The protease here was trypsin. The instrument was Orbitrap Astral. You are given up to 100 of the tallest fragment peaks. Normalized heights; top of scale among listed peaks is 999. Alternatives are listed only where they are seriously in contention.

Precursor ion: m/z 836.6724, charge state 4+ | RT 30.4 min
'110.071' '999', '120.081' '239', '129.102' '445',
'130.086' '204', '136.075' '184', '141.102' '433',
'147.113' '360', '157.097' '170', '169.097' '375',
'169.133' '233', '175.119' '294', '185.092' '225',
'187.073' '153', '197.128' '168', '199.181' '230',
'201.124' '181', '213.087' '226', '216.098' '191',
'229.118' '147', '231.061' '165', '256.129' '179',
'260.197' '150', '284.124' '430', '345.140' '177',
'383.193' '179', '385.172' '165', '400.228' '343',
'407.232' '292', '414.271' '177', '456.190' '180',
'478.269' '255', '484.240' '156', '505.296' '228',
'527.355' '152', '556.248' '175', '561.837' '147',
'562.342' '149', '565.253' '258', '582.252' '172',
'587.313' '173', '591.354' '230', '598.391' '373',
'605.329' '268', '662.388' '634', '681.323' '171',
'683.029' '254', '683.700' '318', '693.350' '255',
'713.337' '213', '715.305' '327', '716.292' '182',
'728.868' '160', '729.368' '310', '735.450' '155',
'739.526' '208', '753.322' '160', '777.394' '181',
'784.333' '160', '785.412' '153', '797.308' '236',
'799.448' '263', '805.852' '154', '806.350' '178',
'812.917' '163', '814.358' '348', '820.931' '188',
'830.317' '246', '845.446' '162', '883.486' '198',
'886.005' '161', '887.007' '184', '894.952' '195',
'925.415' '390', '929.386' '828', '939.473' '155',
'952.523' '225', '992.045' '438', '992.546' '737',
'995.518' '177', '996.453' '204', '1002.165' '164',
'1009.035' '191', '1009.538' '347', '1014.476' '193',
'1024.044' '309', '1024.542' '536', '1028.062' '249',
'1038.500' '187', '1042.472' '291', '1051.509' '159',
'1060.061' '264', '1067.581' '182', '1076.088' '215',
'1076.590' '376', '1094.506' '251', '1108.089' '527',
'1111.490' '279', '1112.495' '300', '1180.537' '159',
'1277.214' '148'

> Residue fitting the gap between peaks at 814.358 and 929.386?
Gap: 115.028 | Match: aspartate (D) | Residue mass: 115.027

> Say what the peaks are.
* 110.071 = H immonium
* 129.102 = y(1)-H2O
* 130.086 = y(1)-NH3
* 147.113 = y(1)
* 169.133 = a(2)
* 197.128 = b(2)
* 256.129 = int. SPA
* 260.197 = y(2)
* 284.124 = int. PGE
* 345.140 = int. ETN
* 383.193 = b(4)
* 385.172 = int. PGET
* 400.228 = y(7)(2+)
* 407.232 = y(3)
* 414.271 = y(4)-CH4SO
* 478.269 = y(4)
* 484.240 = b(5)
* 505.296 = y(9)(2+)
* 527.355 = y(5)-CH4SO
* 561.837 = y(10)(2+)
* 562.342 = y(10)(2+) isotope
* 591.354 = y(5)
* 598.391 = y(6)-CH4SO
* 662.388 = y(6)
* 681.323 = b(7)-H2O
* 683.029 = y(18)(3+)
* 713.337 = int. PDAWSR
* 735.450 = y(7)-CH4SO
* 799.448 = y(7)
* 814.358 = b(8)
* 929.386 = b(9)
* 992.045 = y(18)-CH4SO(2+)
* 992.546 = y(18)-CH4SO(2+) isotope
* 996.453 = b(19)-H2O(2+)
* 1014.476 = a(10)
* 1024.044 = y(18)(2+)
* 1024.542 = y(18)(2+) isotope
* 1042.472 = b(10)
* 1076.088 = y(20)-CH4SO(2+)
* 1076.590 = y(20)-CH4SO(2+) isotope
* 1108.089 = y(20)(2+)

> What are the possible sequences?
VPGETNTDDLSPAPDAWSRPDIPLHALAM(+15.99)LK
Certainty: very strong, 98%

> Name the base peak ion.
Ion H immonium is the peak at m/z 110.071: the immonium ion of histidine.

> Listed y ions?
y1, y2, y3, y4, y5, y6, y7, y9, y10, y18 and y20.